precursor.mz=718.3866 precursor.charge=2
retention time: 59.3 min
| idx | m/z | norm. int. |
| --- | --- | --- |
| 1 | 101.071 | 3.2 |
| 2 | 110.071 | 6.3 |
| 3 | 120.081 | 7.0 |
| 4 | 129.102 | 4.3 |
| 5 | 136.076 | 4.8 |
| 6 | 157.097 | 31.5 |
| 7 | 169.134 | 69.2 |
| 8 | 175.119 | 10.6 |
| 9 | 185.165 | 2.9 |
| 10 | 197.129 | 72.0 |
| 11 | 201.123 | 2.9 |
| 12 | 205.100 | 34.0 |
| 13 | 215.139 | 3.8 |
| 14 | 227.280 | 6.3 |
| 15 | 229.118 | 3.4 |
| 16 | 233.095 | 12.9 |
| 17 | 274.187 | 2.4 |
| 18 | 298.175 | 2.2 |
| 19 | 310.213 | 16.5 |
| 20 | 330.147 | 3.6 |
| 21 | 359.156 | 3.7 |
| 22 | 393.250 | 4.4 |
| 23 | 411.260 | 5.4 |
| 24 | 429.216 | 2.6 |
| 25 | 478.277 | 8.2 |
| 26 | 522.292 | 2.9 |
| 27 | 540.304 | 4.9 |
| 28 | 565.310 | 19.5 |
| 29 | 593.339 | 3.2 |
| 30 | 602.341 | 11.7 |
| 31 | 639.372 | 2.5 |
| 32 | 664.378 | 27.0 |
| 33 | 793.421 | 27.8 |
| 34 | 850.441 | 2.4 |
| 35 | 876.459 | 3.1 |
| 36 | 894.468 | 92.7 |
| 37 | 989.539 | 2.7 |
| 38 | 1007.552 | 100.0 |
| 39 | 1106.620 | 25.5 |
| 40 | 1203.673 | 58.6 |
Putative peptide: TMPVITEVSGFVR, 99%
Precursor mass error: +3.2 ppm
Bonds covered: 10 of 12
Neutral mass: 1434.759 Da
Residues the ladder does not order: T1-M2, G10-F11
Assigned peaks:
| m/z | ion |
|---|---|
| 120.081 | F immonium |
| 169.134 | int. PV-CO |
| 175.119 | y1 |
| 197.129 | int. PV |
| 201.123 | int. EV-CO |
| 205.100 | a2 |
| 215.139 | int. IT |
| 229.118 | int. EV |
| 233.095 | b2 |
| 274.187 | y2 |
| 310.213 | int. PVI |
| 330.147 | b3 |
| 411.260 | int. PVIT |
| 429.216 | b4 |
| 478.277 | y4 |
| 540.304 | int. PVITE |
| 565.310 | y5 |
| 593.339 | y11-H2O 2+ |
| 602.341 | y11 2+ |
| 639.372 | int. PVITEV |
| 664.378 | y6 |
| 793.421 | y7 |
| 876.459 | y8-H2O |
| 894.468 | y8 |
| 989.539 | y9-H2O |
| 1007.552 | y9 |
| 1106.620 | y10 |
| 1203.673 | y11 |

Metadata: Protease: trypsin. Ions fragmented via HCD.